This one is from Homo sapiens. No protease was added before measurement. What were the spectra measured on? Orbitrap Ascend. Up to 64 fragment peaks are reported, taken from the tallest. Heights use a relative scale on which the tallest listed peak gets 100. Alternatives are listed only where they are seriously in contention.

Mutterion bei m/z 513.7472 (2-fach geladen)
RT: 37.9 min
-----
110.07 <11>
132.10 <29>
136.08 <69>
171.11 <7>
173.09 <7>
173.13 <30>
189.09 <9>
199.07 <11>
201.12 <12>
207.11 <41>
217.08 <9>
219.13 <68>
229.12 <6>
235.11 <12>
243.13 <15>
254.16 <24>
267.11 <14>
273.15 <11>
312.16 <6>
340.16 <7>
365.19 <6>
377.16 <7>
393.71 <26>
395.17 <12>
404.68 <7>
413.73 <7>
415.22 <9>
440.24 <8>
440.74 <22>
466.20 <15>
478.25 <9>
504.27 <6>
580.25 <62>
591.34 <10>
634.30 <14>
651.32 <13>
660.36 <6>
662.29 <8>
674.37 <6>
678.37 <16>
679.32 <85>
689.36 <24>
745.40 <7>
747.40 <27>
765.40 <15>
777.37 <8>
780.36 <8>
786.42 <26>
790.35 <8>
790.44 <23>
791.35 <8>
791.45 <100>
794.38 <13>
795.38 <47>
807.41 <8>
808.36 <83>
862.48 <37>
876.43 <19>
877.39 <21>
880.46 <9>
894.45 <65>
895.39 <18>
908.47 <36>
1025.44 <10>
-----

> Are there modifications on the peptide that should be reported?
Modifications to report: none.

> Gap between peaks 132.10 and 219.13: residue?
The match is serine (S): gap 87.03, residue mass 87.03.

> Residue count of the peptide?
The peptide has 9 residues.

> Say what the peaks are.
- y1 +L, 132.10
- y2 +S, 219.13
- b2 +HE, 267.11
- b3 +Q, 395.17
- b4 +A, 466.20
- b5 +N, 580.25
- b6 +V, 679.32
- b6 2+, 340.16
- b7 +E, 808.36
- b7 2+, 404.68
- b8 +S, 895.39
- y2-H2O, 201.12
- b3-H2O, 377.16
- b6-NH3, 662.29
- b7-H2O, 790.35
- b8-H2O, 877.39
- a6, 651.32
- a7, 780.36
- immonium H, 110.07

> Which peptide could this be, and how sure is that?
HEQANVESL
Posterior probability: 99%